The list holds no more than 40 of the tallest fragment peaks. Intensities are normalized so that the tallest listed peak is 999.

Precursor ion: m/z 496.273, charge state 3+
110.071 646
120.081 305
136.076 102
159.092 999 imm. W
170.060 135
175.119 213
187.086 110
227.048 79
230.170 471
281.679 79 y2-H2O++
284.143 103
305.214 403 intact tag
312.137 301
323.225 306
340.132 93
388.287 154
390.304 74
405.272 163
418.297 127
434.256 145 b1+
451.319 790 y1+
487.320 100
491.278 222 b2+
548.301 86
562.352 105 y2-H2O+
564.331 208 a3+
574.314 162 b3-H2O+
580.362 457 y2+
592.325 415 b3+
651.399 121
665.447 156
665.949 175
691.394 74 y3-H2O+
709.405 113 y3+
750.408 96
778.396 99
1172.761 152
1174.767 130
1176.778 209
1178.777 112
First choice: [TMTpro]-EGTWEEK[TMTpro]
Estimated probability: 99%
Other possibilities: none
PTMs: a TMTpro tag on the N-terminus and a TMTpro tag on K7
Elemental formula: C54[13C]14H105N11[15N]4O21
Monoisotopic mass: 1485.7961 Da
Matched intensity: 46%
Backbone bonds with an ion: 6 of 6
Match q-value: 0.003
Organism: Homo sapiens
Observed mass: 1485.797 Da

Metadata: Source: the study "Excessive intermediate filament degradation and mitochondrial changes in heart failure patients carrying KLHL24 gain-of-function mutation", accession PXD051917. Sample source (organism): Homo sapiens. Digestion enzyme: trypsin. Instrument and fragmentation method: Orbitrap Exploris 480, HCD.